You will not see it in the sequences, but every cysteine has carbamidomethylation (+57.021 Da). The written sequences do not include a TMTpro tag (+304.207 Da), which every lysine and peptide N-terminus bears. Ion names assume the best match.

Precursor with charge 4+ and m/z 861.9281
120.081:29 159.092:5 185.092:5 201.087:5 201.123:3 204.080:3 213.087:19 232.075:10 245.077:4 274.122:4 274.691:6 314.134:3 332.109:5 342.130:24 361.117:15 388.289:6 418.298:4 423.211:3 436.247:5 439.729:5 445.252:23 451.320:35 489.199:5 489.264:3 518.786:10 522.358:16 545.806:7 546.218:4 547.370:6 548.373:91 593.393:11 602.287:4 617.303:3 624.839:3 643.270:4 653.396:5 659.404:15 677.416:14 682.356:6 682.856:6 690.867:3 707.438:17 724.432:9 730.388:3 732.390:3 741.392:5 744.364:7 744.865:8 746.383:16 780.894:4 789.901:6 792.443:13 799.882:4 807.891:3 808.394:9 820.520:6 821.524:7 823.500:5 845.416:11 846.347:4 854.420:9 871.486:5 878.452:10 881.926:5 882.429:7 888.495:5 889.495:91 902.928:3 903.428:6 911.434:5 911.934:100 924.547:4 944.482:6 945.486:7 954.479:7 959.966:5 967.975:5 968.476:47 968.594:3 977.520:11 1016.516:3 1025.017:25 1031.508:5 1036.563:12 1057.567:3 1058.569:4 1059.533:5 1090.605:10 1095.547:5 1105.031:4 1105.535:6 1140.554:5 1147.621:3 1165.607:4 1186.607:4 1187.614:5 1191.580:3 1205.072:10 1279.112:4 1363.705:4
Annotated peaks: 451.320 (y(1)+), 548.373 (y(2)+), 274.691 (y(2)++), 677.416 (y(3)+), 792.443 (y(4)+), 889.495 (y(5)+), 445.252 (y(5)++), 1036.563 (y(6)+), 518.786 (y(6)++), 1165.607 (y(7)+), 418.298 (b(1)+), 741.392 (b(3)+), 878.452 (b(4)+), 439.729 (b(4)++), 977.520 (b(5)+), 489.264 (b(5)++), 1090.605 (b(6)+), 545.806 (b(6)++), 1147.621 (b(7)+), 624.839 (b(8)++), 1363.705 (b(9)+), 682.356 (b(9)++), 746.383 (b(10)++), 789.901 (b(11)++), 854.420 (b(12)++), 911.934 (b(13)++), 968.476 (b(14)++), 1025.017 (b(15)++), 1105.031 (b(16)++), 1140.554 (b(17)++), 1205.072 (b(18)++), 659.404 (y(3)-H2O+), 871.486 (y(5)-H2O+), 436.247 (y(5)-H2O++), 780.894 (b(11)-H2O++), 845.416 (b(12)-H2O++), 902.928 (b(13)-H2O++), 903.428 (b(13)-NH3++), 959.966 (b(14)-NH3++), 185.092 (internal-PD-CO), 201.087 (internal-AE), 204.080 (internal-CA-CO), 213.087 (internal-PD), 232.075 (internal-CA), 245.077 (internal-ED), 274.122 (internal-LC), 332.109 (internal-SED), 342.130 (internal-PDE), 361.117 (internal-CAE), 489.199 (internal-EFPD), 120.081 (immonium F), 682.856 (b(9)++ isotope), 1105.535 (b(16)++ isotope)
Suggested sequence: LCYHVLGTDQSEDILCAEFPDEPK (confidence 99%)
Molecular formula: C139[13C]14H236N32[15N]4O49S2
Monoisotopic mass: 3443.6874 Da
Precursor error: -1.2 ppm
Explained intensity: 76%
Bond coverage: 22 of 23
Species: Mus musculus
Neutral mass: 3443.683 Da
Order not shown by the fragments: C2-Y3

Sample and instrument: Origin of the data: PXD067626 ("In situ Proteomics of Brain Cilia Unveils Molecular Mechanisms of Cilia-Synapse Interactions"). Sample species: Mus musculus. Conditions of this sample: extract: streptavidin-enriched biotinylated proteins. Protease for the digest: trypsin. Precursor fragmentation: HCD.